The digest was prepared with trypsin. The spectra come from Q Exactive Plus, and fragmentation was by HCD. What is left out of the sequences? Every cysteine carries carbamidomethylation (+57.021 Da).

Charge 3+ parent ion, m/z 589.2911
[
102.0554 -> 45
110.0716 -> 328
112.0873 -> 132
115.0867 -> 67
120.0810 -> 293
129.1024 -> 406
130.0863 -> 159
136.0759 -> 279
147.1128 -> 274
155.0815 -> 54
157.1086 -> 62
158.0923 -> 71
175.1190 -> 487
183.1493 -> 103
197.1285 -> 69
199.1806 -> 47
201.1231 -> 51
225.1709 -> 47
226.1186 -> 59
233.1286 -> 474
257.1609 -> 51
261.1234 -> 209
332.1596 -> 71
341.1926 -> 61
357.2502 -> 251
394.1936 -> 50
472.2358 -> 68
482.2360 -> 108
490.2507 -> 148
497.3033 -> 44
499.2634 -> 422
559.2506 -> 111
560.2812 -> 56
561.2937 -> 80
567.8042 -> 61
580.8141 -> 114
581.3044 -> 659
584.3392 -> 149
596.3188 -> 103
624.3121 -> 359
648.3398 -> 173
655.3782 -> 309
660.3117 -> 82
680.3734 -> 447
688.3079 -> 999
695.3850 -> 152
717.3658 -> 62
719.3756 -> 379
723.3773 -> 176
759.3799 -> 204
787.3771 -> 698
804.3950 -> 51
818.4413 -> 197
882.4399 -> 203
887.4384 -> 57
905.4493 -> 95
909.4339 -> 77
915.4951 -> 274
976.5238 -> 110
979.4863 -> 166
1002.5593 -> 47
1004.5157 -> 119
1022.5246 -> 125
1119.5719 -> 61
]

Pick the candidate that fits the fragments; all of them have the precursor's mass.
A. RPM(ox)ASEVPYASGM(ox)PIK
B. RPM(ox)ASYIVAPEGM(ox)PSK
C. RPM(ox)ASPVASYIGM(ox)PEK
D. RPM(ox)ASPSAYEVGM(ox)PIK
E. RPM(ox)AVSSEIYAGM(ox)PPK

Select A (RPM(ox)ASEVPYASGM(ox)PIK). Count of matched b and y ions: 11 for A, 2 for B, 2 for C, 3 for D and 2 for E.

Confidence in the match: 99%
Peaks accounted for: 147.1128 is y1, 357.2502 is y3, 648.3398 is y6, 719.3756 is y7, 882.4399 is y8, 979.4863 is y9, 490.2507 is y9++, 472.2358 is b4, 688.3079 is b6, 787.3771 is b7, 394.1936 is b7++, 129.1024 is y1-H2O, 130.0863 is y1-NH3, 584.3392 is y6-CH4SO, 655.3782 is y7-CH4SO, 818.4413 is y8-CH4SO, 915.4951 is y9-CH4SO, 624.3121 is b6-CH4SO, 723.3773 is b7-CH4SO, 660.3117 is a6, 759.3799 is a7, 332.1596 is internal-PYA, 102.0554 is Imm-E, 112.0873 is Imm-R-NH3, 136.0759 is Imm-Y
Probable co-eluting peptide: RLNDFASTVR, charge 2, m/z 589.82; its peaks: 175.1190 is y1, 499.2634 is b4, 680.3734 is y6, 717.3658 is b6, 804.3950 is b7, 905.4493 is b8, 1004.5157 is b9, 1022.5246 is y9